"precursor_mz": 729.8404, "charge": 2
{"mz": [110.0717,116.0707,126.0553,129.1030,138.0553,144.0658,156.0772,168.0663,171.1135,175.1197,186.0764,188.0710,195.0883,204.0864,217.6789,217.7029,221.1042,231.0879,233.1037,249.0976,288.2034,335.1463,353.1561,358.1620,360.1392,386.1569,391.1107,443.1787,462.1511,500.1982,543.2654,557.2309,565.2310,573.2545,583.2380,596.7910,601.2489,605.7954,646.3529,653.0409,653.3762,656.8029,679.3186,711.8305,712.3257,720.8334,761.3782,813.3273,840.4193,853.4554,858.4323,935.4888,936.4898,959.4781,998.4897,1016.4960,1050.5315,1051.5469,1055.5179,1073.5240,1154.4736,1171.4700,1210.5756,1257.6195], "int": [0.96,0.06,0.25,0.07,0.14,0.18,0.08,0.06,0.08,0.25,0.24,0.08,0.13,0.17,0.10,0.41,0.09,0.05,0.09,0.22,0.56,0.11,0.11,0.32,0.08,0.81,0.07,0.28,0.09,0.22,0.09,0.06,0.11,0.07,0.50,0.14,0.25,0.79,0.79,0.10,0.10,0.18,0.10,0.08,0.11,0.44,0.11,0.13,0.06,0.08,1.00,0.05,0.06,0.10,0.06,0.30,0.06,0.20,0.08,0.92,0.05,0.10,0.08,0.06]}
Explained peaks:
  175.1197 y1+
  288.2034 y2+
  646.3529 y6+
  761.3782 y7+
  858.4323 y8+
  959.4781 y9+
  1016.4960 y10+
  1073.5240 y11+
  1210.5756 y12+
  605.7954 y12++
  249.0976 b2+
  386.1569 b3+
  443.1787 b4+
  500.1982 b5+
  601.2489 b6+
  813.3273 b8+
  1171.4700 b12+
  840.4193 y8-H2O+
  998.4897 y10-H2O+
  1055.5179 y11-H2O+
  596.7910 y12-H2O++
  231.0879 b2-H2O+
  583.2380 b6-H2O+
  221.1042 a2+
  358.1620 a3+
  573.2545 a6+
  720.8334 p-H2O++
  195.0883 int(HG)
  353.1561 int(HGGT)
  110.0717 imm(H)
Proposed peptides:
1. [Gln->pyro-Glu]-QHHGGTPDGTAEIR - very strong
Calculated mass: 1457.6648 Da
Protein: Pupal cuticle protein Edg-78E (HERILL_LOCUS13155, A0A7R8V147)
Residues: 17-30
Taxon: Hermetia illucens
Stretches of unproven order: Q1-H2, G9-E12

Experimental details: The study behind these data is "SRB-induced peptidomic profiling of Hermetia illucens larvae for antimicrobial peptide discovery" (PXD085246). Origin (species): Hermetia illucens. The study looks for antimicrobial peptides that black soldier fly larvae make when challenged with the sulfate-reducing bacterium Desulfovibrio vulgaris. Fifth-instar larvae injected with D. vulgaris were compared with untreated control larvae by peptidomics, and upregulated peptides were screened as antimicrobial candidates. Experimental condition: material: whole larvae; time: fifth-instar larvae, 24 h after challenge; treatment: untreated control; extract: 8 M urea lysate, ultrafiltration filtrate (peptides). Protease treatment was omitted before the peptides were measured. Note that the data were acquired on Q Exactive HF-X with HCD fragmentation.